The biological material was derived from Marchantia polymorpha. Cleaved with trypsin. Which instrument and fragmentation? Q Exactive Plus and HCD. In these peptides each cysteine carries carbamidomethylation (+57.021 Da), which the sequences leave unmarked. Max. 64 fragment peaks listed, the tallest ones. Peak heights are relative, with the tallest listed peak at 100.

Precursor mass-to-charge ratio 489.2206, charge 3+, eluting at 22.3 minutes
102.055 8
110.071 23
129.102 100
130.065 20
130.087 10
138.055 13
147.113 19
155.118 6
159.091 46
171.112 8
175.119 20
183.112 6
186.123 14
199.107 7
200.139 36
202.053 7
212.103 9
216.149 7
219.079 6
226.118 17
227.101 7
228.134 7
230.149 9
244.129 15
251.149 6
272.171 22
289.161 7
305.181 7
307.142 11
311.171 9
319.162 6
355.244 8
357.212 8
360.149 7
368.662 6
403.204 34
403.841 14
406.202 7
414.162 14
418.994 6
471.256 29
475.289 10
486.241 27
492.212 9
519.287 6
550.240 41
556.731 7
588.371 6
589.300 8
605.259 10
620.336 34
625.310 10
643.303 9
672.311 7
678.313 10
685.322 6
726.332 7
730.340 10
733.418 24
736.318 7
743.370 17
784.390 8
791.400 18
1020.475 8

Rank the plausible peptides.
KTPNSDSWM[+15.9949]NNR
Chance of being right: 0.99

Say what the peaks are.
175.119 → y1
289.161 → y2
403.204 → y3
550.240 → y4
736.318 → y5
368.662 → y5++
230.149 → b2
643.303 → b6
730.340 → b7
486.241 → y4-CH4SO
360.149 → y5-NH3++
414.162 → int(PNSD)
159.091 → imm(W)

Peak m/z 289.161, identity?
m/z 289.161 is assigned as y2, that is, the last 2 residues (NR), charge 1+.

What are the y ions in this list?
y1, y2, y3, y4 and y5.